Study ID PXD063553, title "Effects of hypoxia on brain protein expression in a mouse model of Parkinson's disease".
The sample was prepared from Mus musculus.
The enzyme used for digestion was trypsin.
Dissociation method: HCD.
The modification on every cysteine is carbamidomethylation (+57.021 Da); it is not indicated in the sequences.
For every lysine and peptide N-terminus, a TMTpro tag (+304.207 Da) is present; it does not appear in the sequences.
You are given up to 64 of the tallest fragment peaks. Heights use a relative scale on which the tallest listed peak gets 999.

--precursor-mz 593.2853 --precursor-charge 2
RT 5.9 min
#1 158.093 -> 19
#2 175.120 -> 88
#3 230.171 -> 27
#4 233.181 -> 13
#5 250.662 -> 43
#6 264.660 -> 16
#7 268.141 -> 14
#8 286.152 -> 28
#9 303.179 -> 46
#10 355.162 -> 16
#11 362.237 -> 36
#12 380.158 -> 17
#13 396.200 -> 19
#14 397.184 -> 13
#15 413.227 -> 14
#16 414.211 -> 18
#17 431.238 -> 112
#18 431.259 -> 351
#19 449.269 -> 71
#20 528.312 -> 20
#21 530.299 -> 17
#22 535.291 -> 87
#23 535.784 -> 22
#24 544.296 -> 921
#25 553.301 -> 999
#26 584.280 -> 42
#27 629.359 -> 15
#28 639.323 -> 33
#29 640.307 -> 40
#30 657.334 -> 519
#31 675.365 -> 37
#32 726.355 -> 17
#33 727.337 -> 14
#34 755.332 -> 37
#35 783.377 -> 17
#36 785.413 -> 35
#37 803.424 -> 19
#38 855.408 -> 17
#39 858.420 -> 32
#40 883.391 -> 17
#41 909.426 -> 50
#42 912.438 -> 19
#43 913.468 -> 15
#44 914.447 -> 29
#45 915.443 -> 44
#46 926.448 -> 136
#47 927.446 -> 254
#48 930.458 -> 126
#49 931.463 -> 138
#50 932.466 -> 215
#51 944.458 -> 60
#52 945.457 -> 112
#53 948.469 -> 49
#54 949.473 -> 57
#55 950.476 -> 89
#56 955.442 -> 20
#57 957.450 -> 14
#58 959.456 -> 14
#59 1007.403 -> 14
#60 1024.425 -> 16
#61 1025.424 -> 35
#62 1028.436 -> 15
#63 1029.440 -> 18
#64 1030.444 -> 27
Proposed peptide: GS[+79.9663]PEQQR, 99%
Elemental formula: C39[13C]7H78N13[15N]2O19P
Monoisotopic mass: 1184.5512 Da
Intensity explained: 44%
Backbone bonds with an ion: 5 of 6
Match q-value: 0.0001
Protein: Coiled-coil domain-containing protein 85A (Ccdc85a, Q5SP85)
Location: 283-289
Species: Mus musculus
Neutral mass: 1184.556 Da
Residues whose order the peaks leave open: P3-E4
Labelled peaks: 158.09 = y1-NH3, 175.12 = y1, 286.15 = y2-NH3, 303.18 = y2, 355.16 = int PEQ, 362.24 = b1, 413.23 = y3-H2O, 414.21 = y3-NH3, 431.24 = y3, 431.26 = b2-H3PO4, 528.31 = b3-H3PO4, 544.30 = parent-H3PO4^2, 584.28 = parent-H2O^2, 639.32 = y5-H2O, 640.31 = y5-NH3, 657.33 = y5, 726.36 = y6-H3PO4, 727.34 = a4, 755.33 = b4, 785.41 = b5-H3PO4, 883.39 = b5, 913.47 = b6-H3PO4